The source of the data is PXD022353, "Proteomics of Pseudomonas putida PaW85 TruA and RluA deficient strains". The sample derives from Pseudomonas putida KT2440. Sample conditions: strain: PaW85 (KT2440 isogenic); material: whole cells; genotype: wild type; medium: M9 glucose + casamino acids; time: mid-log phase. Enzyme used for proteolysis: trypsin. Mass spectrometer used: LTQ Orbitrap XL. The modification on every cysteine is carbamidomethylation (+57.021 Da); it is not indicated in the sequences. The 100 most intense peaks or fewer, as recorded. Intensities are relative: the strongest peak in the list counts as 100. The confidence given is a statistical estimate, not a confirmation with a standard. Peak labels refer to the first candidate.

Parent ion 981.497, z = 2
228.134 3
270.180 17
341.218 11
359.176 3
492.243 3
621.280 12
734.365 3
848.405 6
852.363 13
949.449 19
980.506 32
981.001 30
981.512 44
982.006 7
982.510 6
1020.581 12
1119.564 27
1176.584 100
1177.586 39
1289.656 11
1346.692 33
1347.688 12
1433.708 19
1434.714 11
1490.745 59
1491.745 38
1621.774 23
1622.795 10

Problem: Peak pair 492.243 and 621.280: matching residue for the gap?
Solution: The distance between the peaks is 129.037, which fits the residue mass of glutamate (E), 129.043.

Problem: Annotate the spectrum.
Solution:
228.134 → internal-NI
270.180 → b3
341.218 → b4
492.243 → y4
621.280 → y5
734.365 → y6
848.405 → y7
949.449 → y8
1119.564 → y10
1176.584 → y11
1177.586 → y11 iso1
1289.656 → y12
1346.692 → y13
1347.688 → y13 iso1
1433.708 → y14
1434.714 → y14 iso1
1490.745 → y15
1491.745 → y15 iso1
1621.774 → y16

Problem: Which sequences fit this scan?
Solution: IGVAMGSGIGGLTNIEETSR
Certainty: near certain, 99%
Could also be: none found